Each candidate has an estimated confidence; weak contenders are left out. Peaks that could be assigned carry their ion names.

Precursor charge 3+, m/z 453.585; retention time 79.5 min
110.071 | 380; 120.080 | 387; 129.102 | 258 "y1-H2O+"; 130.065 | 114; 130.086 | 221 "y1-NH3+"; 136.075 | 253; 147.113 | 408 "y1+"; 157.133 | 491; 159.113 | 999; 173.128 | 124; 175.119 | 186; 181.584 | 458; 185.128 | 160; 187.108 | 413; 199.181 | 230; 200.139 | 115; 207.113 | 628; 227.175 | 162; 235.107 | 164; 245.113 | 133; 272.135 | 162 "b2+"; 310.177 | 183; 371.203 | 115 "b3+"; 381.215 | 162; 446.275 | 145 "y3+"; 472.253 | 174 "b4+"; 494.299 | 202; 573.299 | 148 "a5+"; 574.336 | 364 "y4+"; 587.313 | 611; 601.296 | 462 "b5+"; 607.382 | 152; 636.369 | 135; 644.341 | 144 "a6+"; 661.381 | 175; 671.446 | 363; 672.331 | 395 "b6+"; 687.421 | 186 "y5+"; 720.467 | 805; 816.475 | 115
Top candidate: RDVTEAIQWIK (prob. 99%)
Modified residues: none; Intensity explained: 28%; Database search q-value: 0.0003; Source protein: Spectrin alpha chain, erythrocytic 1 (SPTA1, P02549); Residues: 271-281; Species: Homo sapiens; Neutral mass: 1357.733 Da; Order not shown by the fragments: R1-D2, W9-I10

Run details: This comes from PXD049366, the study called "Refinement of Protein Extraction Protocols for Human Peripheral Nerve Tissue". The biological material was derived from Homo sapiens. Experimental condition: material: sural nerve tissue, fresh frozen; extract: RIPA buffer then 8 M urea, Bullet Blender; dose: 10000 µg tissue. Proteolysis was carried out with trypsin. Note that the data were acquired on Orbitrap Eclipse with HCD fragmentation.